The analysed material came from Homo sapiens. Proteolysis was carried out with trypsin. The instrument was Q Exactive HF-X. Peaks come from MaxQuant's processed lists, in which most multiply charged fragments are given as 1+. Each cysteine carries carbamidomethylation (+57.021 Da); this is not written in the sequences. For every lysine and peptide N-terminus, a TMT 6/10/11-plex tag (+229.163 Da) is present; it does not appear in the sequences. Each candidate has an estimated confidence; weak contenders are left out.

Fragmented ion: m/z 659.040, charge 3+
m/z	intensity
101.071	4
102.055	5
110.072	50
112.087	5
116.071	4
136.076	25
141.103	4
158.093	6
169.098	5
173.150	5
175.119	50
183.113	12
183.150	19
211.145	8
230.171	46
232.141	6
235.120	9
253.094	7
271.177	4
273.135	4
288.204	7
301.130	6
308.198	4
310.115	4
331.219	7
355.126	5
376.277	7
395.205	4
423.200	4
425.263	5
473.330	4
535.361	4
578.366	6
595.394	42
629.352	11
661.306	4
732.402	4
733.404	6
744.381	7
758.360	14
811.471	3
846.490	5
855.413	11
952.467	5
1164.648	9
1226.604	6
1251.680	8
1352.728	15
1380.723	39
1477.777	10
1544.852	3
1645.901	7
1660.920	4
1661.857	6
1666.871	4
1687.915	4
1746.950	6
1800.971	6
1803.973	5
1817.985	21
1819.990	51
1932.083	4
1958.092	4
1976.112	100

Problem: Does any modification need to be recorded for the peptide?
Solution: No, nothing to report.

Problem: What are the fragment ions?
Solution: 175.119 is y1 | 288.204 is y2 | 595.394 is y5 | 811.471 is y7 | 331.219 is b1 | 1164.648 is b6 | 1251.680 is b7 | 1380.723 is b8 | 1477.777 is b9 | 1687.915 is b11 | 158.093 is y1-NH3 | 271.177 is y2-NH3 | 578.366 is y5-NH3 | 629.352 is b4-H2O | 1352.728 is a8 | 308.198 is internal PPL | 101.071 is imm(Q) | 102.055 is imm(E) | 112.087 is imm(R-NH3) | 230.171 is cleaved tag

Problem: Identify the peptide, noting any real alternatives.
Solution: TTSQCKSEPPLLR
P(correct): 0.99

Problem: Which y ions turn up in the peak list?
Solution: y1, y2, y5 and y7.

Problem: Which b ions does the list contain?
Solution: b1, b6, b7, b8, b9 and b11.